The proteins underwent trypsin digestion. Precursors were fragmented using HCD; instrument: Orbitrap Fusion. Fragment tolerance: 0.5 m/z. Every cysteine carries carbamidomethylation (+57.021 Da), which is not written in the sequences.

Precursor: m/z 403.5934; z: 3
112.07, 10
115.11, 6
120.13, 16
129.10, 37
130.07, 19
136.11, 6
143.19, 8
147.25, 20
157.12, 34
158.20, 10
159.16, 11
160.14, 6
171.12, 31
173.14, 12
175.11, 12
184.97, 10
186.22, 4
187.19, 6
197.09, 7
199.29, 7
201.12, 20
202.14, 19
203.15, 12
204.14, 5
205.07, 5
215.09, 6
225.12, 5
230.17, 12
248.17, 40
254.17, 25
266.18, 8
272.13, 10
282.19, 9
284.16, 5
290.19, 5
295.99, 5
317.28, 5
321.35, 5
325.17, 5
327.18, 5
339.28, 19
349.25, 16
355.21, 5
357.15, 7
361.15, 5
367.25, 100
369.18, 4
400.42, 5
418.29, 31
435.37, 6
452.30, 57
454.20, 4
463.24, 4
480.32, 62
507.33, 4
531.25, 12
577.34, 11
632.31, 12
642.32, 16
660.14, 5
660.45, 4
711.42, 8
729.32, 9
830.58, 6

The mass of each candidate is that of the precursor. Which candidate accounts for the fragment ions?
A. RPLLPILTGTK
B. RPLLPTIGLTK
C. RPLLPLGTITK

Selected: B, RPLLPTIGLTK.

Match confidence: high
Peaks accounted for:
b3	367.25
b4	480.32
a4	452.30
y2	248.17
a1 or y1-H2O	129.10
y4	418.29
b2	254.17
y1	147.25
a3	339.28
b3-H2O	349.25
y5	531.25
y2-H2O	230.17
y6	632.31
b5	577.34
y7	729.32
y7-H2O	711.42
y5(2+)	266.18
y3	361.15
b6-H2O	660.45